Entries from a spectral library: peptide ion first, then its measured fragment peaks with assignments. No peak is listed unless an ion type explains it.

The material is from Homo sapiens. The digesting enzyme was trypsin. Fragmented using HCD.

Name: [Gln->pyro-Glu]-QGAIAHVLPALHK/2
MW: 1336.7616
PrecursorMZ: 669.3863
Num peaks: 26
110.071 100 Imm-H
129.102 6 y1-H2O
147.112 14 y1
209.102 7 AH internal
266.161 32 y2-H2O
284.171 51 y2
325.186 33 a4
353.181 28 b4
397.253 6 y3
424.218 7 b5
457.781 35 y8 2+
493.299 26 y9 2+
533.280 23 a6
561.277 67 b6
565.343 66 y5
596.333 21 b12 2+
632.348 8 a7
660.340 78 b7
660.877 27 prec-NH3 2+
678.427 46 y6
773.428 84 b8
777.494 41 y7
914.555 38 y8
941.516 22 b10
985.590 14 y9
1054.601 77 b11
Estimated confidence: 0.99